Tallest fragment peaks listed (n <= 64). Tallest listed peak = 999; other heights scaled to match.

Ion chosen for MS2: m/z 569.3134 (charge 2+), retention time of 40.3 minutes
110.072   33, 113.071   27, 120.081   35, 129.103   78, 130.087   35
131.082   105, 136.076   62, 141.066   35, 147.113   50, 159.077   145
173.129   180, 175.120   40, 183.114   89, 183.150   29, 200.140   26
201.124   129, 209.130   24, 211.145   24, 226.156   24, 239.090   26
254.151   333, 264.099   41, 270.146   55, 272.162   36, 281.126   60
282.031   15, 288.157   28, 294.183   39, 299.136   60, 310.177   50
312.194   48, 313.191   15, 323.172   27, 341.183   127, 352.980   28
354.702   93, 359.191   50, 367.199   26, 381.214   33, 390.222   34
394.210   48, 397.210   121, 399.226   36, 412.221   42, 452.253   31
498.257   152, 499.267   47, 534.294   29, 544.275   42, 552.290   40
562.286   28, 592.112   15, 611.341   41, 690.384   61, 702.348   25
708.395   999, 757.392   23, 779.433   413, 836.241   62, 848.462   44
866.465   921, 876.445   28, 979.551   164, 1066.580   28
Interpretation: ASLSAPLTSYK - 0.99
Molecular formula: C51H84N12O17
Calculated monoisotopic mass: 1136.6077 Da
Mass error: +4.0 ppm
Matched intensity: 85%
Bond coverage: 10 of 10
Precursor neutral mass: 1136.612 Da
Order not fixed by the main ion series: none
Fragment annotation: 147.11 [y1]; 310.18 [y2]; 397.21 [y3]; 498.26 [y4]; 611.34 [y5]; 708.40 [y6]; 354.70 [y6(2+)]; 779.43 [y7]; 390.22 [y7(2+)]; 866.47 [y8]; 979.55 [y9]; 1066.58 [y10]; 159.08 [b2]; 272.16 [b3]; 359.19 [b4]; 129.10 [y1-H2O]; 130.09 [y1-NH3]; 690.38 [y6-H2O]; 381.21 [y7-H2O(2+)]; 848.46 [y8-H2O]; 141.07 [b2-H2O]; 254.15 [b3-H2O]; 341.18 [b4-H2O]; 412.22 [b5-H2O]; 131.08 [a2]; 173.13 [int. SL-CO]; 183.11 [int. SL-H2O]; 183.15 [int. PL-CO]; 201.12 [int. SL]; 211.15 [int. PL]; 270.15 [int. SLS-H2O]; 288.16 [int. SLS]; 294.18 [int. PLT-H2O]; 312.19 [int. PLT]; 399.23 [int. PLTS]; 562.29 [int. PLTSY]; 136.08 [imm Y]

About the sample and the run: Taxonomy: Homo sapiens. Fragmentation by HCD.